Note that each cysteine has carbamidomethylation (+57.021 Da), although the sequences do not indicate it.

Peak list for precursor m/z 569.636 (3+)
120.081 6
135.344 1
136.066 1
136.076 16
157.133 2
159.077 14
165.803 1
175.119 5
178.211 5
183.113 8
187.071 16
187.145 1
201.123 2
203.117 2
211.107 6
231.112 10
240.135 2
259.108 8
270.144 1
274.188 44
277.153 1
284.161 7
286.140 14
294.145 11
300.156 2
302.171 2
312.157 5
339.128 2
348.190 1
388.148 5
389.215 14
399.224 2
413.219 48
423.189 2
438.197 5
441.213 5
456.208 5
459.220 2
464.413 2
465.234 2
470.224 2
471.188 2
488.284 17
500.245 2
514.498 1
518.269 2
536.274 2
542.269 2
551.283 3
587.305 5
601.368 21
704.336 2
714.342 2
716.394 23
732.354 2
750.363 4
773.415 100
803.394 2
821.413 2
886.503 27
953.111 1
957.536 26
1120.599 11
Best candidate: DAVSTLYAIGDLVDVR
How sure: 0.99
Explained intensity: 70% | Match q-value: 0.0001
Fragment assignments: 175.119 is y1, 274.188 is y2, 389.215 is y3, 488.284 is y4, 601.368 is y5, 716.394 is y6, 773.415 is y7, 886.503 is y8, 957.536 is y9, 1120.599 is y10, 187.071 is b2, 286.140 is b3, 587.305 is b6, 750.363 is b7, 456.208 is b5-H2O, 732.354 is b7-H2O, 803.394 is b8-H2O, 159.077 is a2, 277.153 is internal LY, 284.161 is internal STL-H2O, 302.171 is internal STL, 348.190 is internal LYA, 399.224 is internal IGDL, 465.234 is internal STLY, 136.076 is imm. Y

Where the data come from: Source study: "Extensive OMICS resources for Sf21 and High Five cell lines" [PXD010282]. Species listed for the study: Spodoptera frugiperda and Trichoplusia ni. Recorded for this sample: strain: High Five; material: cells; extract: tryptic peptides, high pH reversed-phase prefractionated; method: MaxQuant Andromeda peak list, HCD FTMS. Enzyme: trypsin. The peak lists were processed by MaxQuant, which moves fragments of known charge to their 1+ m/z.